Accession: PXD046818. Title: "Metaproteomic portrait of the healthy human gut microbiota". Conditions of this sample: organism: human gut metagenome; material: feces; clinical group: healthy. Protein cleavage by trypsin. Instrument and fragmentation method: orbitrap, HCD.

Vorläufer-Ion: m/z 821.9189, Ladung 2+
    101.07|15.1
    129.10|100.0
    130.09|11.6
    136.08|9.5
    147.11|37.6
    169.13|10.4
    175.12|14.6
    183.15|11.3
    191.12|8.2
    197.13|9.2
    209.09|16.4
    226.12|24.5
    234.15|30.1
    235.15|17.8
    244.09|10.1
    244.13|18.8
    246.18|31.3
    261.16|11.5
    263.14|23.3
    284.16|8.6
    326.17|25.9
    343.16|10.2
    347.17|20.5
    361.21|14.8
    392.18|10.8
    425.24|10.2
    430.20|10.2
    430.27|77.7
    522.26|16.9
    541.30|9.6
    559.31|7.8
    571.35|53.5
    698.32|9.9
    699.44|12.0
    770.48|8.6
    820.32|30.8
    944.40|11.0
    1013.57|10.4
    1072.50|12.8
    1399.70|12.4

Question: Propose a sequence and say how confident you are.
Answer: DKGEAENEAKPIDVK 99%

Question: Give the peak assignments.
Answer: 129.10 y1-18; 130.09 y1-17; 147.11 y1; 226.12 b2-18; 244.13 b2; 246.18 y2; 326.17 int PID; 361.21 y3; 425.24 int PIDV; 430.20 b4; 571.35 y5; 699.44 y6; 770.48 y7; 944.40 b9; 1013.57 y9; 1072.50 b10; 1399.70 y13